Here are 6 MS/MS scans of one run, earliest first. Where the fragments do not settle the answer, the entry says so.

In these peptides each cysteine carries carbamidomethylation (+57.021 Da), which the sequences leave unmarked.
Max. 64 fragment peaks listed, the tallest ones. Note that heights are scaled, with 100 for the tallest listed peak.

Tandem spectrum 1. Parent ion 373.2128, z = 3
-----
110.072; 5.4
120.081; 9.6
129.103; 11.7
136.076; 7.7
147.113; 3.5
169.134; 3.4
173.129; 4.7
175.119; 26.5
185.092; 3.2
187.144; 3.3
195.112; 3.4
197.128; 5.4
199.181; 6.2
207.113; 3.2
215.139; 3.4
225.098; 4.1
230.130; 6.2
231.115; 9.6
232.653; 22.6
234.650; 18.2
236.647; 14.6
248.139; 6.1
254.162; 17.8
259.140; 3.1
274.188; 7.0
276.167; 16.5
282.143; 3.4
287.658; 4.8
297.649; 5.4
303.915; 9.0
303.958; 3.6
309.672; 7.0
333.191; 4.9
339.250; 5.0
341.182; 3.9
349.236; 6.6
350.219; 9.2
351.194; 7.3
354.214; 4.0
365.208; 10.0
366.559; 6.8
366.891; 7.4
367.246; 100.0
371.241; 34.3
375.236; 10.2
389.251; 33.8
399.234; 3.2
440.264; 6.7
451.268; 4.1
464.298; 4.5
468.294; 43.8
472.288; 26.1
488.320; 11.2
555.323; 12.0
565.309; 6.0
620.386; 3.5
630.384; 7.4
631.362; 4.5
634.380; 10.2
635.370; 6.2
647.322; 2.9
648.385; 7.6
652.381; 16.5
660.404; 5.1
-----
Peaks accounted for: y1+ 175.12, y2+ 276.17, y3+ 389.25, y4+ 488.32, b3+ 341.18, y2-NH3+ 259.14, y3-H2O+ 371.24, a2+ 185.09
Matches:
#1 PDKTSTVLTR	99%
Elemental formula: C47H84N14O17 | Precursor mass error: +2.4 ppm | Backbone bonds with an ion: 5 of 9 | Protein match: PDZ and LIM domain protein 7 (Pdlim7, Q3TJD7) | Protein's organism: Mus musculus | Precursor neutral mass: 1116.617 Da | Termini: one end was not made by the enzyme | Stretches of unproven order: P1-K3, T4-T6

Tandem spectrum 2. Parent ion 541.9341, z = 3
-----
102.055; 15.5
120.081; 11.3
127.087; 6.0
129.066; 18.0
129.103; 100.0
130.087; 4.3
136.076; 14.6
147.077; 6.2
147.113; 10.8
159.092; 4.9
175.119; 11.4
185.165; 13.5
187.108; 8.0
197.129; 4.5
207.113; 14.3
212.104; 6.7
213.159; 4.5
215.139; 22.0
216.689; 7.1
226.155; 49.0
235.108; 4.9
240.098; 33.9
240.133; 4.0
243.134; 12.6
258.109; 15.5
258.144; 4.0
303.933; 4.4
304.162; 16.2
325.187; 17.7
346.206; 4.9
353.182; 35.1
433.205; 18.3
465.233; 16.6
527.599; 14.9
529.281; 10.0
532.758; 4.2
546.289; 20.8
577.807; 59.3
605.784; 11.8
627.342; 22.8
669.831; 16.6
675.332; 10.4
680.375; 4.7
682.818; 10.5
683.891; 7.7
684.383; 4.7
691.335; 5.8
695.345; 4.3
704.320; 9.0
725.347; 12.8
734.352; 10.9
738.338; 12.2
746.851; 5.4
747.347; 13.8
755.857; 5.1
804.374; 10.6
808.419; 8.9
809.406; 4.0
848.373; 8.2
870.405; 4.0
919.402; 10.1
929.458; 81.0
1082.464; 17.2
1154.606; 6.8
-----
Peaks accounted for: y1+ 175.12, y2+ 304.16, y3+ 433.21, y4+ 546.29, y5+ 675.33, y6+ 804.37, y7+ 919.40, y8+ 1082.46, y9++ 605.78, y10++ 691.34, y11++ 755.86, b2+ 243.13, b11++ 725.35, y10-NH3++ 682.82, y11-H2O++ 746.85, y11-NH3++ 747.35, a2+ 215.14, E immonium 102.06, Y immonium 136.08
Matches:
#1 IEK(carb)KYDEELEER	70%
#2 (carb)-IEKKYDEELEER	15%
#3 anything else	15%
Protein match: Transgelin (Tagln, P37804) | Protein's organism: Mus musculus | Precursor neutral mass: 1622.780 Da

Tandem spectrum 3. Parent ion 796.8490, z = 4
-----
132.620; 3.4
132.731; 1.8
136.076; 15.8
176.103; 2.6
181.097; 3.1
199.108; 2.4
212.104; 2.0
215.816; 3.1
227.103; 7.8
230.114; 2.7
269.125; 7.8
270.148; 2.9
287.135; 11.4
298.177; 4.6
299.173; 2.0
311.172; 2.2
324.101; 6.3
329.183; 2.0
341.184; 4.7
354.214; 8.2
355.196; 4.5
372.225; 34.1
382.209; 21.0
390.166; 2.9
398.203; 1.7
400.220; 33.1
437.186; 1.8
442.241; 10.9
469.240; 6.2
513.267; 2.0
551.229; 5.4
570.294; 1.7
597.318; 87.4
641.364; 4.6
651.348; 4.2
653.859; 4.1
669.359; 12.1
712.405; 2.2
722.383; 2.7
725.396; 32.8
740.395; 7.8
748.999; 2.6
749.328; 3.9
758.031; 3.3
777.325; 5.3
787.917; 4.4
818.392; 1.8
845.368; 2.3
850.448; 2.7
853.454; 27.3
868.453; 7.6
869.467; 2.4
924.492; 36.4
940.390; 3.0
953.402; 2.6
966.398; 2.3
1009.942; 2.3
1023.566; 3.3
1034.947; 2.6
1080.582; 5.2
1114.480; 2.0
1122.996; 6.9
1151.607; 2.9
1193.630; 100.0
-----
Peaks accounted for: y8+ 966.40, y14++ 845.37, y16++ 953.40, y17++ 1009.94, y19++ 1123.00, y19+++ 749.00, b2+ 324.10, b3+ 437.19, b4+ 551.23, b6+ 777.33, b7+ 940.39, y19-NH3++ 1114.48, a6+ 749.33, Y immonium 136.08
Matches:
#1 YCLNPEYPELSEPTHNHHPHN(deam)YYNSA	45%
#2 YCLNPEYPELSEPTHNHHPHNYYN(deam)SA	35%
#3 anything else	20%
Precursor neutral mass: 3183.367 Da

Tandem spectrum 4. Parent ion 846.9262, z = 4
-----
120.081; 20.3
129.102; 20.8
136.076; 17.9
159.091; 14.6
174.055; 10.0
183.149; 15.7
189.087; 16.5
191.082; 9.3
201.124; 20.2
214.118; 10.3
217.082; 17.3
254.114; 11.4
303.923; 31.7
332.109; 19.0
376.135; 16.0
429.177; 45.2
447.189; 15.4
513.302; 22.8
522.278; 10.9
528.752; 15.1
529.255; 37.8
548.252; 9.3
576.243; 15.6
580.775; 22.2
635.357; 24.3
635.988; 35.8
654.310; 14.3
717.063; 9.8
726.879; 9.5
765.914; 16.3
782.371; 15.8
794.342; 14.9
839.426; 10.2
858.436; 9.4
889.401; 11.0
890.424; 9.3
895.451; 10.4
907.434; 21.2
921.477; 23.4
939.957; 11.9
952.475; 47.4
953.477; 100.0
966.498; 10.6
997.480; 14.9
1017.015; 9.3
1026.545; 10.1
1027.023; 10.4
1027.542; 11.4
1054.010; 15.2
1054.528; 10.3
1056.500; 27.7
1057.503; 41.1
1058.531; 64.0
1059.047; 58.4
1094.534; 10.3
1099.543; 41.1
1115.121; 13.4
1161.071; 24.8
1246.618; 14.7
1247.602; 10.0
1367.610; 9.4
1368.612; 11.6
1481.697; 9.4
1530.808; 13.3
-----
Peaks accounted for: y5+ 635.36, y13+ 1530.81, y13++ 765.91, y14++ 839.43, y16++ 953.48, y16+++ 635.99, y18++ 1058.53, b6+ 794.34, b7+ 907.43, b9++ 548.25, y10-NH3+ 1246.62, y16-CH4SO++ 921.48, y18-CH4SO++ 1026.55, internal PMM(ox) 376.14, Y immonium 136.08, W immonium 159.09
Matches:
#1 NDKSYWLSTTAPLPMM(ox)PVAEEEIKPYISR with an M+2 precursor	80%
#2 NDKSYWLSTTAPLPM(ox)MPVAEEEIKPYISR with an M+2 precursor	5%
#3 anything else	15%
Protein match: Collagen alpha-2(IV) chain (Col4a2, P08122) | Protein's organism: Mus musculus | Precursor neutral mass: 3383.676 Da (M+2 peak)

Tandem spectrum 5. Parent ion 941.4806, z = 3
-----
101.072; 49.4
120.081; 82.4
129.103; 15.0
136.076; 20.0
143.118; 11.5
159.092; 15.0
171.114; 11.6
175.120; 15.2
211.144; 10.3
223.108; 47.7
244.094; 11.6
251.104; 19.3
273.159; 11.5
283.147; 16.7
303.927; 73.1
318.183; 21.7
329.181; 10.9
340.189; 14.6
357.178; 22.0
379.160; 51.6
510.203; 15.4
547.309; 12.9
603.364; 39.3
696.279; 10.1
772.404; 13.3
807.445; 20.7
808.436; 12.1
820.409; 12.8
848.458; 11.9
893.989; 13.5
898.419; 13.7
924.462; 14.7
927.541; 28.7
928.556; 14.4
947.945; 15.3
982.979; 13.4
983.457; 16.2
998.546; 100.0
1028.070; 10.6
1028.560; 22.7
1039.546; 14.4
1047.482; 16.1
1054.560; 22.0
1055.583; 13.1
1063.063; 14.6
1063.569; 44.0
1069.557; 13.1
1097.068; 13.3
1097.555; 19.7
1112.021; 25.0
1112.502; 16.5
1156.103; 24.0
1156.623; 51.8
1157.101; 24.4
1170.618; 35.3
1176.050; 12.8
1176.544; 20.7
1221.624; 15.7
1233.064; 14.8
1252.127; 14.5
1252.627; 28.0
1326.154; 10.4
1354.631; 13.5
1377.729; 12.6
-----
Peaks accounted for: y1+ 175.12, y5+ 603.36, y8+ 927.54, y9+ 1055.58, y10+ 1170.62, y14++ 772.40, y18++ 998.55, y19++ 1063.06, y20++ 1156.10, y21++ 1221.62, b2+ 251.10, b3+ 379.16, b4+ 510.20, b5+ 696.28, y19-NH3++ 1054.56, a2+ 223.11, internal PL 211.14, internal DQ 244.09, Q immonium 101.07, F immonium 120.08, Y immonium 136.08, W immonium 159.09, y19++ isotope 1063.57
Matches:
#1 SYQMWEPLELTSGKDQPQVPAIFR with an M+2 precursor	90%
Elemental formula: C128H194N32O38S | Backbone bonds with an ion: 11 of 23 | Protein match: Arylamine N-acetyltransferase 2 (Nat2, P50295) | Protein's organism: Mus musculus | Precursor neutral mass: 2821.420 Da (M+2 peak) | Stretches of unproven order: S1-Y2, P7-L10, T11-K14, P17-V19, P20-F23

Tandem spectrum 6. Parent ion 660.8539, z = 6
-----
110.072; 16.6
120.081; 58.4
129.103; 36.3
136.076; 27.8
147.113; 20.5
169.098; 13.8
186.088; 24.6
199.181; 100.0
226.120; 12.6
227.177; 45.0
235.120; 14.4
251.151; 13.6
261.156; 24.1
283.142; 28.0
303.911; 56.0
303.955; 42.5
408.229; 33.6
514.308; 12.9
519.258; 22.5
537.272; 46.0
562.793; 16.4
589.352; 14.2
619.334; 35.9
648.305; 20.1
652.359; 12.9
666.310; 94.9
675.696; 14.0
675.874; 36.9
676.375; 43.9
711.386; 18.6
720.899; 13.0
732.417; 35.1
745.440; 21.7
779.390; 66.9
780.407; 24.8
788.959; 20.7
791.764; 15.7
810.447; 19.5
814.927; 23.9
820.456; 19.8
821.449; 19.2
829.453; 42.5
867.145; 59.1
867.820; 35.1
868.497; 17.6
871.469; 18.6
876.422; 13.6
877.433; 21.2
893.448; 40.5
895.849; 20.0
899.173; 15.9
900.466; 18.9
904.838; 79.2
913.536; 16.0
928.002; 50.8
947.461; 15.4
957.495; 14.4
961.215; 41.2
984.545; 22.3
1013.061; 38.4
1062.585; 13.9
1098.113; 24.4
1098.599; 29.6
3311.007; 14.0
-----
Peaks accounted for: y1+ 147.11, y2+ 261.16, y3+ 408.23, y4+ 537.27, y5+ 666.31, y6+ 779.39, y7+ 893.45, b2+ 227.18, b12++ 675.87, b13++ 732.42, b14++ 788.96, b16++ 928.00, b17++ 984.55, b18++ 1013.06, b18+++ 675.70, b19++ 1062.59, b20++ 1098.11, b22+++ 810.45, b24+++ 867.15, b25+++ 904.84, b31+++ 1098.60, y1-H2O+ 129.10, y4-H2O+ 519.26, y5-H2O+ 648.31, y7-NH3+ 876.42, y8-NH3+ 947.46, b6-H2O+ 619.33, a2+ 199.18, internal AP 169.10, internal AN 186.09, internal PH 235.12, internal HL 251.15, H immonium 110.07, F immonium 120.08, Y immonium 136.08, b12++ isotope 676.38
Matches:
#1 ILTGDHVNHLIHLIYDLGVAPHIGLPAN(deam)ANLEEFNK with an M+1 precursor	45%
#2 ILTGDHVNHLIHLIYDLGVAPHIGLPANANLEEFNK with an M+2 precursor	35%
#3 ILTGDHVNHLIHLIYDLGVAPHIGLPANAN(deam)LEEFNK with an M+1 precursor	5%
Protein match: CCA tRNA nucleotidyltransferase 1, mitochondrial (Trnt1, Q8K1J6) | Protein's organism: Mus musculus | Precursor neutral mass: 3959.080 Da (M+1 peak)

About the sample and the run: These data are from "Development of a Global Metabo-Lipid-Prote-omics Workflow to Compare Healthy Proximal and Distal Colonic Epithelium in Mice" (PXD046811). The sample originates from Mus musculus. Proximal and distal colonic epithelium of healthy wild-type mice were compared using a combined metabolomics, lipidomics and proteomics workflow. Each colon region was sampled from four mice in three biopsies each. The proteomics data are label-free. Conditions of this sample: genotype: wild type; health: healthy. The enzyme used for digestion was trypsin. Instrument: Q Exactive HF-X; fragmentation: HCD.